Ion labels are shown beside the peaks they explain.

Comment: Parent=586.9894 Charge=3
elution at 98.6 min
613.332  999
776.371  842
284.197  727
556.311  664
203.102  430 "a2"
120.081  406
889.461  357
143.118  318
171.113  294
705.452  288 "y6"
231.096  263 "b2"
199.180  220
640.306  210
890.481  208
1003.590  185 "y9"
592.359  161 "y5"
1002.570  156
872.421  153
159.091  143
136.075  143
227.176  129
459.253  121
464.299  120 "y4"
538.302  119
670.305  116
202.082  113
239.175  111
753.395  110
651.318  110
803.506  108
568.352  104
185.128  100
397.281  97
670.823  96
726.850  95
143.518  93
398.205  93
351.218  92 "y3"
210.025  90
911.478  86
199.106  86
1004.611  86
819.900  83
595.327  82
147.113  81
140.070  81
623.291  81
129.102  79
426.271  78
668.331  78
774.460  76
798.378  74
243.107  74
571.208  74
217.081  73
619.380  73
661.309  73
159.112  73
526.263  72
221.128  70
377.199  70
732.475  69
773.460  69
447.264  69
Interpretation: TEPTAQQNLALQLAEK(+4.03)
Estimated confidence: 65%
Other contenders: none

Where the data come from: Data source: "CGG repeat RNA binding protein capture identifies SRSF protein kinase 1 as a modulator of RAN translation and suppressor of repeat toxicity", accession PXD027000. The analysed material came from Homo sapiens. Triplex SILAC HEK293T, PP7-tagged RNA baits captured with PCP-3xFLAG on M2 FLAG beads; on-bead DTT reduction and trypsin digestion; 50 cm PepMap C18 nano-LC, 180 min gradient; Orbitrap Fusion. Recorded for this sample: strain: HEK293T; material: cells; extract: FLAG pull-down of PP7-tagged RNA. Proteolysis was carried out with trypsin. Spectra were acquired by HCD fragmentation; the instrument was Orbitrap Fusion.